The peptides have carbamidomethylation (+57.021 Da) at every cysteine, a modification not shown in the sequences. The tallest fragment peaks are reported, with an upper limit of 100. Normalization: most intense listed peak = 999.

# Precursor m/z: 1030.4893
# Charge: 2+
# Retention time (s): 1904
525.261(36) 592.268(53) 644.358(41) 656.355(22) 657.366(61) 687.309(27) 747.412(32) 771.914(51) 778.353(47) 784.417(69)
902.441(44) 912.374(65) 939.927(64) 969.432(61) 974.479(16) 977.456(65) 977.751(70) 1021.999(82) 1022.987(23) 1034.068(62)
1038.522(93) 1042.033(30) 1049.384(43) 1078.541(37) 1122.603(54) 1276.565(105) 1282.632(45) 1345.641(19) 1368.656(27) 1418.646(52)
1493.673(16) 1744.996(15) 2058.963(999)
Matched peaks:
y5 592.268
y6 778.353
y10 1276.565
b7 656.355
b9 784.417
b12 1122.603
b13 1282.632
y8-NH3 1049.384
precursor-NH3^2 1021.999
ID: IAEAALSGAPLQCWDNSTR, 0.90
Mods: only the fixed ones
Chemical formula: C87H138N26O30S
Mass error: -7.4 ppm
Share of listed intensity explained: 21%
Cleavages seen: 5 of 18
Species: Periconia digitata
Neutral mass: 2058.964 Da
Peptide ends: one end was not made by the enzyme

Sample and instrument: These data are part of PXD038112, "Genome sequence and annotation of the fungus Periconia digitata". The sample is from Periconia digitata. Conditions of this sample: strain: Y3 (CNCM I-4278); material: mycelium. Protein digestion was performed with trypsin. Source instrument: timsTOF Pro.